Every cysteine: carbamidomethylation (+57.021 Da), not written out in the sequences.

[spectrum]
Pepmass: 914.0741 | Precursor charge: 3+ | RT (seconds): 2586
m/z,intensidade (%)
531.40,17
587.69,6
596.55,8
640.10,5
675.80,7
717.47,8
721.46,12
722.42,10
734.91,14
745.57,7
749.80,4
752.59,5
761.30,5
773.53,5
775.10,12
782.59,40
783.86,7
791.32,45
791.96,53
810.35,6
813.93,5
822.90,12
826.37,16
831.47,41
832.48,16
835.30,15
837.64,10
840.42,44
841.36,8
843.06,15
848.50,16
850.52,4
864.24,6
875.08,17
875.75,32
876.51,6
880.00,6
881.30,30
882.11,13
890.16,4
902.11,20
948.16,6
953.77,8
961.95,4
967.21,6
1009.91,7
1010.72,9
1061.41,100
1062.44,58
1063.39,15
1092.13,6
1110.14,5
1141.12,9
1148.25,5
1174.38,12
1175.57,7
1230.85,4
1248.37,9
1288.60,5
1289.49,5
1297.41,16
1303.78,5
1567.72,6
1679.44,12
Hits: {"GGNNRGS[Phospho]PGALSSDSELPENPYSQVK": 0.40, "GGNNRGSPGALS[Phospho]SDSELPENPYSQVK": 0.35, "GGNNRGSPGALSS[Phospho]DSELPENPYSQVK": 0.20}
Protein's organism: Mus musculus
Explained peaks, assuming the first: 721.46 [y6], 835.30 [y7], 1174.38 [y10], 587.69 [y10++], 948.16 [b10], 1148.25 [b12], 675.80 [b14++], 783.86 [b16++], 1010.72 [b20++], 1297.41 [b25++], 734.91 [b16-H3PO4++], 791.32 [b17-H3PO4++], 1288.60 [b25-H2O++], 531.40 [b11++ or y9++], 775.10 [b16-H2O++ or b16-NH3++], 831.47 [b17-H2O++ or y15-H2O++], 840.42 [y15++ or b17++], 1061.41 [y9 or b11], 1248.37 [b25-H3PO4++ or b24++], 1679.44 [b17 or y15], 881.30 [p-H3PO4+++], 1175.57 [y10 13C]

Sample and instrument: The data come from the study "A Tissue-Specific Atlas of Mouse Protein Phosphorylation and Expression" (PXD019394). The sample originates from Mus musculus. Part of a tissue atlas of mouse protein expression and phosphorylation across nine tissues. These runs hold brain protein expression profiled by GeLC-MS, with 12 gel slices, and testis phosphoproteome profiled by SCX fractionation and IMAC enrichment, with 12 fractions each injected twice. Sample conditions: run type: fraction series; material: testis; extract: phosphopeptides, SCX-IMAC enrichment; fraction: 8. The protease used was trypsin. Spectra were acquired by CID fragmentation; the instrument was LTQ Orbitrap. Expect fragment mass errors of up to 0.5 m/z.